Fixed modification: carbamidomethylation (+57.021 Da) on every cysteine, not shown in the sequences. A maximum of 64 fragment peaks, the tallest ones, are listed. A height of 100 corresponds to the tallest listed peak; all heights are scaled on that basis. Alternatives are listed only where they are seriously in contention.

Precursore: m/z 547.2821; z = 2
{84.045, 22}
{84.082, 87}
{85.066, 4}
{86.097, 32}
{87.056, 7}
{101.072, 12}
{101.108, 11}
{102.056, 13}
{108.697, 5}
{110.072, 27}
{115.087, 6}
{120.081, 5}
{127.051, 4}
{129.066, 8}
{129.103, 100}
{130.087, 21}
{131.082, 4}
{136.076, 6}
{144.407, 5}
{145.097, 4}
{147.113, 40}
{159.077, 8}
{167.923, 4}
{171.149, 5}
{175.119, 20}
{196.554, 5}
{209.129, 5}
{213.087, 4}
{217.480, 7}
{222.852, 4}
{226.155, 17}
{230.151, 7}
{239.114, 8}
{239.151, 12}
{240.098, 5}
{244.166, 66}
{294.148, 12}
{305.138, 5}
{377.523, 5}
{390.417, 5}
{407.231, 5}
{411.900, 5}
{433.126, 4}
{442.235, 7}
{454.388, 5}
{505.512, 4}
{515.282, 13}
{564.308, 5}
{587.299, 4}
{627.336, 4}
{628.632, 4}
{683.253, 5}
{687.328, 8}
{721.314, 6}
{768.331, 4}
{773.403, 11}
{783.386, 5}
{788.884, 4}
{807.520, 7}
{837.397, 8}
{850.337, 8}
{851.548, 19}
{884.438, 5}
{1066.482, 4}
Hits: {"KQSVEDIM[Oxidation]K": "near certain"}
Chemical formula: C45H80N12O17S
Calculated monoisotopic mass: 1092.5485 Da
Intensity explained: 54%
Backbone bonds with an ion: 4 of 8
From protein: Phosphoglucomutase 1 (efcab7, A0A671W646)
Precursor neutral mass: 1092.550 Da
Order taken from the database: K1-Q2, S3-D6
Interpreted peaks:
E-H2O immonium: 84.045
K-NH3 immonium: 84.082
L/I immonium: 86.097
Q immonium: 101.072
a(1): 101.108
E immonium: 102.056
y(1)-H2O: 129.103
y(1)-NH3: 130.087
y(1): 147.113
y(2)-CH4SO: 230.151
b(2)-H2O: 239.151
y(2): 294.148
y(3): 407.231
parent-CH4SO++: 515.282
y(5)-CH4SO: 587.299
b(6): 687.328
y(7)-CH4SO: 773.403
b(7)-NH3: 783.386
y(7): 837.397

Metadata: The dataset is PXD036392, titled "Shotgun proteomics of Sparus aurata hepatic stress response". Derived from Sparus aurata. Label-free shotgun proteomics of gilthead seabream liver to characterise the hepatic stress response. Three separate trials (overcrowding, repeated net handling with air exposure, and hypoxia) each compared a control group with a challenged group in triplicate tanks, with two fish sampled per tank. Conditions of this sample: material: liver; trial: overcrowding; time: 54 days. The proteins underwent trypsin digestion. Measurements were performed with Q Exactive as the instrument.